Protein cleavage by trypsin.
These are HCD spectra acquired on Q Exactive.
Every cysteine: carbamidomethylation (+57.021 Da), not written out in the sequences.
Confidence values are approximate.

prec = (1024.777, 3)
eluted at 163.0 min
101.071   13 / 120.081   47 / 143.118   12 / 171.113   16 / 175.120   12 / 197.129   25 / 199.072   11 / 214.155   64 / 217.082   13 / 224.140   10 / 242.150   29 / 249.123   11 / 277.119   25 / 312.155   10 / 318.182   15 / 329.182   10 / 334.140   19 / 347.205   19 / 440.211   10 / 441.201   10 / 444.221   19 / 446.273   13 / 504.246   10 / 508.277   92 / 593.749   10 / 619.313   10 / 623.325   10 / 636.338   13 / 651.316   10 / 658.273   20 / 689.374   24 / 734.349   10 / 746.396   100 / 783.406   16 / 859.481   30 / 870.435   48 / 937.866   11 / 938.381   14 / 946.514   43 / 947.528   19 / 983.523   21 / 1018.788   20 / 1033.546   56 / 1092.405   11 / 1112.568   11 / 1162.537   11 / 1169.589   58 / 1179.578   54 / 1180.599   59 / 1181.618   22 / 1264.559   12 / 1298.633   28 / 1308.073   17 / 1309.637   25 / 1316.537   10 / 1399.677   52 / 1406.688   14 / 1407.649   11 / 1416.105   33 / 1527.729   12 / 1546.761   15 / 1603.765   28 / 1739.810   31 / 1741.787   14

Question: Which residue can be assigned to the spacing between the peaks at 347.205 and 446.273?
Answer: Measured gap 99.068 versus residue mass 99.068: a match to valine (V).

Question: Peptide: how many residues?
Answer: It contains 28 residues.

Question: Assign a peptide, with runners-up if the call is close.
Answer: {"QLSESGFCTGHEPDSMEFSSLGGWVATR": "high, 90%"}

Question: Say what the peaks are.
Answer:
746.40 → y7
214.16 → a2
1033.55 → y10
120.08 → imm. F
946.51 → y9
1416.11 → y26^2+
1739.81 → y16
859.48 → y8
242.15 → b2
277.12 → internal EF
689.37 → y6
1018.79 → precursor-H2O^3+
658.27 → b12-H2O^2+
347.21 → y3
1308.07 → y24^2+
101.07 → a1
217.08 → internal SE
446.27 → y4
1264.56 → y23^2+
1527.73 → y14
175.12 → y1
937.87 → b17-H2O^2+
249.12 → internal EF-CO
199.07 → internal SE-H2O
593.75 → b11-H2O^2+
329.18 → b3
441.20 → b4-NH3
312.16 → b3-NH3
440.21 → b4-H2O
224.14 → b2-H2O
Probable co-eluting peptide: AVFEGFTEGEISFQPTYK [z=2] - b2 171.11, b3 318.18, b5 504.25, y4 508.28, y5 636.34, b6 651.32, y6 783.41, y7 870.44, y8 983.52, y9 1112.57, y10 1169.59, y11 1298.63, y12 1399.68, y14 1603.77